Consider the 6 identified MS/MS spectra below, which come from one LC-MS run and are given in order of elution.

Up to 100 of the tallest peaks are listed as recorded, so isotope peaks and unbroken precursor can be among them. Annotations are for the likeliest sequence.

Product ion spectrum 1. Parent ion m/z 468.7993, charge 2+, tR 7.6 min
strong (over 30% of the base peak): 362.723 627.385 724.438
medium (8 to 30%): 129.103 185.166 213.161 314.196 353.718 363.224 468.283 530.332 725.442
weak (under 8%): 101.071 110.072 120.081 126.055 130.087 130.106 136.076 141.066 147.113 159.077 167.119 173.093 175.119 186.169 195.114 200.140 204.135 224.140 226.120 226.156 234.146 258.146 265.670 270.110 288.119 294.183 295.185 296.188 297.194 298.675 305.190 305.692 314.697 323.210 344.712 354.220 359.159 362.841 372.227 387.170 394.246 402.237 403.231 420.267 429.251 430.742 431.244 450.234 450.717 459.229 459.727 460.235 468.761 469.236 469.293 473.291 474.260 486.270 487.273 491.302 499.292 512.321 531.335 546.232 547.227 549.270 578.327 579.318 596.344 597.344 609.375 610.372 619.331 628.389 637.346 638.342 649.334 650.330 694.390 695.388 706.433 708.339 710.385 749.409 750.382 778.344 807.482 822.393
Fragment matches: 147.113 y1 | 234.146 y2 | 530.332 y5 | 265.670 y5 2+ | 627.385 y6 | 314.196 y6 2+ | 724.438 y7 | 362.723 y7 2+ | 213.161 b2 | 129.103 y1-H2O | 130.087 y1-NH3 | 512.321 y5-H2O | 609.375 y6-H2O | 305.190 y6-H2O 2+ | 706.433 y7-H2O | 353.718 y7-H2O 2+ | 185.166 a2 | 141.066 AS-H2O internal | 159.077 AS internal | 167.119 PP-CO internal | 195.114 PP internal | 200.140 KA internal | 226.156 PK internal | 294.183 VPP internal | 297.194 PKA internal | 323.210 PPK internal | 394.246 PPKA internal | 491.302 PPPKA internal | 130.106 y1-H2O isotope | 186.169 a2 isotope | 305.692 y6-H2O 2+ isotope | 314.697 y6 2+ isotope | 354.220 y7-H2O 2+ isotope | 363.224 y7 2+ isotope | 531.335 y5 isotope | 628.389 y6 isotope | 725.442 y7 isotope
Proposed peptides:
  LVPPPKASK (confidence 0.99)
Formula: C44H77N11O11
Organism: Nitratidesulfovibrio vulgaris

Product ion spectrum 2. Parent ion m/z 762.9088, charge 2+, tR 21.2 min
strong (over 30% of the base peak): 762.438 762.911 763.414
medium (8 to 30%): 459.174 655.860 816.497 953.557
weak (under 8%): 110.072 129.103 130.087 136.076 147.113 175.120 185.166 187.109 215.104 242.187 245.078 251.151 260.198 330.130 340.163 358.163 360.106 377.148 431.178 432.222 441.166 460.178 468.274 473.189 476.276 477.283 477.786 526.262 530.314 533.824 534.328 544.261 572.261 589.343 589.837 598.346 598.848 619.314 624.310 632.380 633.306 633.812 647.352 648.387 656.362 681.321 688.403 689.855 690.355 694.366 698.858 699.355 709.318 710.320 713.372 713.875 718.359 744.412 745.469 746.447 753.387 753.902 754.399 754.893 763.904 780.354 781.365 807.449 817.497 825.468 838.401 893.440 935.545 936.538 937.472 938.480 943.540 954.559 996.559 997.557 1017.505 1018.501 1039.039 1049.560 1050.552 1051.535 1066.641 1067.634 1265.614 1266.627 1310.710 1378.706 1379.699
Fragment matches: 147.113 y1 | 260.198 y2 | 476.276 y4 | 632.380 y5 | 816.497 y7 | 953.557 y8 | 477.283 y8 2+ | 1066.641 y9 | 533.824 y9 2+ | 598.346 y10 2+ | 1310.710 y11 | 655.860 y11 2+ | 713.372 y12 2+ | 215.104 b2 | 330.130 b3 | 459.174 b4 | 572.261 b5 | 709.318 b6 | 780.354 b7 | 893.440 b8 | 1265.614 b11 | 1378.706 b12 | 689.855 b12 2+ | 129.103 y1-H2O | 130.087 y1-NH3 | 242.187 y2-H2O | 935.545 y8-H2O | 936.538 y8-NH3 | 468.274 y8-H2O 2+ | 589.343 y10-H2O 2+ | 589.837 y10-NH3 2+ | 647.352 y11-NH3 2+ | 441.166 b4-H2O | 624.310 b11-H2O 2+ | 187.109 a2 | 431.178 a4 | 544.261 a5 | 681.321 a6 | 753.902 prec-H2O 2+ | 754.399 prec-NH3 2+ | 762.911 prec 2+ | 245.078 DE internal | 251.151 IH internal | 358.163 DEI internal | 360.106 DDE internal | 473.189 DDEI internal | 110.072 Imm-H | 460.178 b4 isotope | 477.786 y8 2+ isotope | 534.328 y9 2+ isotope | 598.848 y10 2+ isotope | 656.362 y11 2+ isotope | 690.355 b12 2+ isotope | 710.320 b6 isotope | 713.875 y12 2+ isotope | 763.414 prec 2+ isotope | 817.497 y7 isotope | 954.559 y8 isotope | 1266.627 b11 isotope | 1379.699 b12 isotope
Proposed peptides:
  VDDEIHAIRSELK (confidence 0.99)
Formula: C65H109N19O23
Organism: Nitratidesulfovibrio vulgaris

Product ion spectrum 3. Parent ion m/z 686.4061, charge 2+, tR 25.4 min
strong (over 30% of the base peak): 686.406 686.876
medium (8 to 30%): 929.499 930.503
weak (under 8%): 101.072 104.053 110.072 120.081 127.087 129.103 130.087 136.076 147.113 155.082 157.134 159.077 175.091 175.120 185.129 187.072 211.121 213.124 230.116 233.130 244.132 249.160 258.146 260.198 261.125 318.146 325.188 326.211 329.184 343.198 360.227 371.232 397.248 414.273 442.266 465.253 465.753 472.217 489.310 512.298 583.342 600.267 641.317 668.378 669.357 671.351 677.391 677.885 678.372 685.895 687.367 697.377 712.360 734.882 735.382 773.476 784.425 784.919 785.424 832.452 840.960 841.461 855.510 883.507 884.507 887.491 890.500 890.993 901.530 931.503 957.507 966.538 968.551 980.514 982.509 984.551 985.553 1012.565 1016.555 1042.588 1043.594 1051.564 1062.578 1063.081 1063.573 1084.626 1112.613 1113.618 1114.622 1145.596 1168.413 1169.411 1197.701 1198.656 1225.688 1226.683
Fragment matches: 147.113 y1 | 260.198 y2 | 489.310 y4 | 244.132 b3 | 671.351 b7 | 784.425 b8 | 883.507 b9 | 984.551 b10 | 1112.613 b11 | 1225.688 b12 | 129.103 y1-H2O | 130.087 y1-NH3 | 371.232 y3-NH3 | 966.538 b10-H2O | 855.510 a9 | 1197.701 a12 | 677.391 prec-H2O 2+ | 677.885 prec-NH3 2+ | 686.406 prec 2+ | 325.188 TQL-H2O internal | 343.198 TQL internal | 101.072 Imm-Q | 785.424 b8 isotope | 884.507 b9 isotope | 985.553 b10 isotope | 1226.683 b12 isotope
Proposed peptides:
  SGVGVRDIVTQLK (confidence 0.99)
Formula: C59H106N18O19
Organism: Nitratidesulfovibrio vulgaris
Further peaks fit a co-eluting peptide: TGVALPEETIAAAK [z=2] - 159.077 b2 | 258.146 b3 | 329.184 b4 | 360.227 y4 | 442.266 b5 | 832.452 y8 | 929.499 y9 | 1042.588 y10 | 1113.618 y11

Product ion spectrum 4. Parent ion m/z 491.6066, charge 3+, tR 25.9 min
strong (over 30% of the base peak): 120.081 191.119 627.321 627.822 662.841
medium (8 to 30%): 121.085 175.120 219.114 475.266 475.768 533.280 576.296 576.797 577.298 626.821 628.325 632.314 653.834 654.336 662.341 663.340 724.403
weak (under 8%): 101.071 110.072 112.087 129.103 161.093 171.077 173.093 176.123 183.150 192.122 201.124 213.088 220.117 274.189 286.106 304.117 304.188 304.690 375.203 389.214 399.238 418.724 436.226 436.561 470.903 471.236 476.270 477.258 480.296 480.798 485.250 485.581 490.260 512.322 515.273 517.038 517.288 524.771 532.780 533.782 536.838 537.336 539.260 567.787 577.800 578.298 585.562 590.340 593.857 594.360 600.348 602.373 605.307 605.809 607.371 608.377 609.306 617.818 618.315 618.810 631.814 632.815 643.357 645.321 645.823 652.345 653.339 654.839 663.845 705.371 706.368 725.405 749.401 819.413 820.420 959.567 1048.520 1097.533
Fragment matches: 175.120 y1 | 539.260 y4 | 652.345 y5 | 749.401 y6 | 375.203 y6 2+ | 399.238 b3 | 512.322 b4 | 724.403 b6 | 191.119 b3-H2O 2+ | 112.087 Imm-R-NH3 | 176.123 y1 isotope | 725.405 b6 isotope
Proposed peptides:
  REILPDPLYNSR (confidence 0.90)
Formula: C65H105N19O20
Organism: Nitratidesulfovibrio vulgaris

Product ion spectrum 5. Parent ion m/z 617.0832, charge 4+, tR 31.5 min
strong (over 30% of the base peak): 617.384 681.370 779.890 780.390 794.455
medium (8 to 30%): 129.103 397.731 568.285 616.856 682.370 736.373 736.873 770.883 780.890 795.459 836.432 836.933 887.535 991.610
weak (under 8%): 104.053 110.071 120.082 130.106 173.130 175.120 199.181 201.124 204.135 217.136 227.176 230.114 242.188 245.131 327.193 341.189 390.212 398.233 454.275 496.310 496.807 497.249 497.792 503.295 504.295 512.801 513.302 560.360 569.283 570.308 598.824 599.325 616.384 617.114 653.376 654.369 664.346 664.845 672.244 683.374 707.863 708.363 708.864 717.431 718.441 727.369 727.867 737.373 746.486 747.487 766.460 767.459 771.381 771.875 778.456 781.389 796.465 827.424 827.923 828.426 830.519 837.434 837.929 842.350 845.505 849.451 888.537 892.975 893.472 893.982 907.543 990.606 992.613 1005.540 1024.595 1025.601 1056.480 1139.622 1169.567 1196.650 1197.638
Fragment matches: 175.120 y1 | 390.212 y3 | 503.295 y4 | 717.431 y6 | 830.519 y7 | 887.535 y8 | 1024.595 y9 | 512.801 y9 2+ | 1139.622 y10 | 1196.650 y11 | 598.824 y11 2+ | 664.346 y12 2+ | 707.863 y13 2+ | 736.373 y14 2+ | 779.890 y15 2+ | 836.432 y16 2+ | 892.975 y17 2+ | 1197.638 y23 2+ | 599.325 y23 4+ | 497.249 b5 | 568.285 b6 | 681.370 b7 | 341.189 b7 2+ | 794.455 b8 | 397.731 b8 2+ | 907.543 b9 | 454.275 b9 2+ | 497.792 b10 2+ | 727.369 y14-H2O 2+ | 770.883 y15-H2O 2+ | 827.424 y16-H2O 2+ | 653.376 a7 | 766.460 a8 | 173.130 IS-CO internal | 199.181 IL-CO internal | 201.124 IS internal | 227.176 IL internal | 104.053 Imm-M | 110.071 Imm-H | 398.233 b8 2+ isotope | 504.295 y4 isotope | 513.302 y9 2+ isotope | 569.283 b6 isotope | 664.845 y12 2+ isotope | 682.370 b7 isotope | 683.374 b7 2nd isotope | 708.363 y13 2+ isotope | 708.864 y13 2+ 2nd isotope | 727.867 y14-H2O 2+ isotope | 736.873 y14 2+ isotope | 737.373 y14 2+ 2nd isotope | 767.459 a8 isotope | 771.381 y15-H2O 2+ isotope | 780.390 y15 2+ isotope | 780.890 y15 2+ 2nd isotope | 781.389 y15 2+ 3rd isotope | 795.459 b8 isotope | 796.465 b8 2nd isotope | 827.923 y16-H2O 2+ isotope | 828.426 y16-H2O 2+ 2nd isotope | 836.933 y16 2+ isotope | 837.434 y16 2+ 2nd isotope | 837.929 y16 2+ 3rd isotope | 888.537 y8 isotope | 893.472 y17 2+ isotope | 893.982 y17 2+ 2nd isotope | 1025.601 y9 isotope
Proposed peptides:
  ARPGDAILISGSMGDHGLTILSQR (confidence 0.99)
Formula: C104H177N33O34S
Organism: Nitratidesulfovibrio vulgaris

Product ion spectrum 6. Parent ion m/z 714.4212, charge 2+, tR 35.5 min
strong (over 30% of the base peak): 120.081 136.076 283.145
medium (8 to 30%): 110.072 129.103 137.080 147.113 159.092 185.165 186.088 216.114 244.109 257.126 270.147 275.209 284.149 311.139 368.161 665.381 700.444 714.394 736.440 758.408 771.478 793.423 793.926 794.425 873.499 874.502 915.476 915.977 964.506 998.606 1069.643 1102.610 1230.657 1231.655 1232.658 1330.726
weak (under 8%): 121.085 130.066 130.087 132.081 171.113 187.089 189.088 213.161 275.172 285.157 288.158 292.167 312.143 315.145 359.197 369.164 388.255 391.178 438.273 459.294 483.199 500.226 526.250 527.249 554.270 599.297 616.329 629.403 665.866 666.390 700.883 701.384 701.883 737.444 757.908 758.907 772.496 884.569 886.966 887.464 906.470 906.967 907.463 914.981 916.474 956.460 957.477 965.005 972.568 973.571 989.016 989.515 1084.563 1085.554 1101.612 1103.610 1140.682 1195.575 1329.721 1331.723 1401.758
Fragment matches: 147.113 y1 | 275.172 y3 | 388.255 y4 | 459.294 y5 | 629.403 y7 | 700.444 y8 | 771.478 y9 | 884.569 y10 | 998.606 y11 | 1069.643 y12 | 1140.682 y13 | 189.088 b2 | 288.158 b3 | 359.197 b4 | 129.103 y1-H2O | 130.087 y1-NH3 | 270.147 b3-H2O
Proposed peptides:
  STVAANLAAGLALAGK (confidence 0.90)
Formula: C62H110N18O20
Organism: Nitratidesulfovibrio vulgaris
Further peaks fit a co-eluting peptide: YFGWANAVEEVHANLYKK [z=3] - 275.209 y2 | 311.139 b2 | 368.161 b3 | 438.273 y3 | 736.440 y6 | 873.499 y7 | 972.568 y8 | 1101.612 y9 | 1230.657 y10 | 1329.721 y11

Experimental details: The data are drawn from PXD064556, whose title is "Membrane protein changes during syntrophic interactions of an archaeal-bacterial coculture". Species listed for the study: Nitratidesulfovibrio vulgaris str. Hildenborough and Methanococcus maripaludis S2. The digestion used trypsin. Instrument: Orbitrap Exploris 480 (fragmentation by HCD).